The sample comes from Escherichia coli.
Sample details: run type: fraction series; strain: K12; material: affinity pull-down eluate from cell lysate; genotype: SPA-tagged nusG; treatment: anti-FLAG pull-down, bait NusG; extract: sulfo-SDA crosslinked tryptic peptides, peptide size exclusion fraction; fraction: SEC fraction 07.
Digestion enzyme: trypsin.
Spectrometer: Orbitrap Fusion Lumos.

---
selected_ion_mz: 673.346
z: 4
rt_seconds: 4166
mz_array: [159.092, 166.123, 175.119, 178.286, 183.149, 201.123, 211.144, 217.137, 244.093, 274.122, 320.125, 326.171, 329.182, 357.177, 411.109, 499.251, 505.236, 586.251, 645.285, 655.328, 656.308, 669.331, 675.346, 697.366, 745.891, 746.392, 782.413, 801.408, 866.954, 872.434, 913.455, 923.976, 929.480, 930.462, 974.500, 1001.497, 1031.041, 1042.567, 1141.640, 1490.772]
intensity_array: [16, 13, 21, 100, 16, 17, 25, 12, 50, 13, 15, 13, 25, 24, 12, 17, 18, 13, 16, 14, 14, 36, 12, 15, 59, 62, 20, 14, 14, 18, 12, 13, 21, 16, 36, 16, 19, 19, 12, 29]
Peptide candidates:
#1 AGDLAAMLTNLEPHDVLFIDEIHR: confident
Mods: none | Molecular formula: C119H188N32O37S | Matched intensity: 59% | Order not fixed by the main ion series: A1-D3, L11-E12, H14-D15, D20-H23
Ions assigned: y1 175.119; b3 244.093; int. AAM 274.122; a4 329.182; b4 357.177; b6 499.251; y5 669.331; y11(2+) 697.366; y12(2+) 745.891; y12(2+) iso1 746.392; y6 782.413; y13-18(2+) 801.408; y14(2+) 866.954; b17-18(2+) 872.434; y15(2+) 923.976; y7 929.480; y16(2+) 974.500; y17(2+) 1031.041; y8 1042.567; y9 1141.640; y12 1490.772